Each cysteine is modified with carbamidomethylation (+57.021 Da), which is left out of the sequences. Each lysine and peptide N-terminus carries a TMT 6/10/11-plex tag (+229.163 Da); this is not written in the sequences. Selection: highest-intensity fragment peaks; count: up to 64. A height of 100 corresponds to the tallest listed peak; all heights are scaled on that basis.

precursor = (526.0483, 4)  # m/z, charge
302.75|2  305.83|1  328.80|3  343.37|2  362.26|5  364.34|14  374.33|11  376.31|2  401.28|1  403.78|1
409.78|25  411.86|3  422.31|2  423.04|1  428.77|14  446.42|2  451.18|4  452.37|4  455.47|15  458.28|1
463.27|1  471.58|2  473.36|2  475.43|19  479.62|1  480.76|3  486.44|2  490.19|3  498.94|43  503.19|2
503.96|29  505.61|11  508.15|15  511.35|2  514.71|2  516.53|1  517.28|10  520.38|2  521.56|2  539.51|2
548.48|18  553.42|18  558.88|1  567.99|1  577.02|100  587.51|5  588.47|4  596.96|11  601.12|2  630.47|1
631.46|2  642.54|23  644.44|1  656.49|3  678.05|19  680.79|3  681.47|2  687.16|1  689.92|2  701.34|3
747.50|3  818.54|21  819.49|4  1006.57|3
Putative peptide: LPFCAMGVSSVIHPK
P(correct): 99%
Also possible: none
Modifications: only the fixed ones | Monoisotopic mass: 2100.1630 Da | Mass error: +0.5 ppm | Explained intensity: 79% | Source protein: Oxygen-dependent coproporphyrinogen-III oxidase, mitochondrial (CPOX, P36551) | Position in protein: 236-250 | Measured neutral mass: 2100.164 Da | Order not fixed by the main ion series: L1-F3, I12-H13
Fragment annotation:
302.75|2(unassigned)  305.83|1(unassigned)  328.80|3(unassigned)  343.37|2(unassigned)  362.26|5(y4++)  364.34|14(unassigned)  374.33|11(b4++)  376.31|2(y1)  401.28|1(unassigned)  403.78|1(unassigned)
409.78|25(b5++)  411.86|3(y5++)  422.31|2(unassigned)  423.04|1(unassigned)  428.77|14(y10+++)  446.42|2(unassigned)  451.18|4(unassigned)  452.37|4(unassigned)  455.47|15(y6++ or y2-H2O)  458.28|1(unassigned)
463.27|1(unassigned)  471.58|2(unassigned)  473.36|2(y2)  475.43|19(b6++)  479.62|1(unassigned)  480.76|3(unassigned)  486.44|2(unassigned)  490.19|3(unassigned)  498.94|43(y7++)  503.19|2(unassigned)
503.96|29(b7++)  505.61|11(y12+++)  508.15|15(unassigned)  511.35|2(unassigned)  514.71|2(unassigned)  516.53|1(unassigned)  517.28|10(unassigned)  520.38|2(unassigned)  521.56|2(unassigned)  539.51|2(unassigned)
548.48|18(y8++)  553.42|18(b8++)  558.88|1(unassigned)  567.99|1(unassigned)  577.02|100(y9++)  587.51|5(b3)  588.47|4(unassigned)  596.96|11(b9++)  601.12|2(unassigned)  630.47|1(unassigned)
631.46|2(b10-H2O++)  642.54|23(y10++)  644.44|1(unassigned)  656.49|3(unassigned)  678.05|19(y11++)  680.79|3(unassigned)  681.47|2(unassigned)  687.16|1(unassigned)  689.92|2(b11++)  701.34|3(unassigned)
747.50|3(b4)  818.54|21(b5)  819.49|4(b5 M+1)  1006.57|3(b7)

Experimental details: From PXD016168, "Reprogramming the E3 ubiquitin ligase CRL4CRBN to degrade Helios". The biological material was derived from Homo sapiens. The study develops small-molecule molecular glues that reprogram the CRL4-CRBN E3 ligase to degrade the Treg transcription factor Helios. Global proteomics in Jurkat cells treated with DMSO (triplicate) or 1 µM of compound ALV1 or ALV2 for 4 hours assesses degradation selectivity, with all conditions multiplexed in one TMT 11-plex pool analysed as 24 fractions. Urea lysis, reduction/alkylation, methanol/chloroform precipitation, LysC/trypsin digestion, TMT 11-plex labelling, high-pH reversed-phase fractionation into 24 pooled fractions; nanoLC 190 min gradient on Orbitrap Fusion Lumos. Conditions of this sample: run type: fraction series; strain: Jurkat; material: cells; health: T-cell acute lymphoblastic leukemia cell line; time: 4 hours; tmt channels: vehicle (DMSO) x3, ALV1 1 µM, ALV2 1 µM; fraction: 18. Proteins were digested with trypsin. How were the spectra acquired? On Orbitrap Fusion Lumos, using CID. Fragment m/z values are accurate only to about 0.5.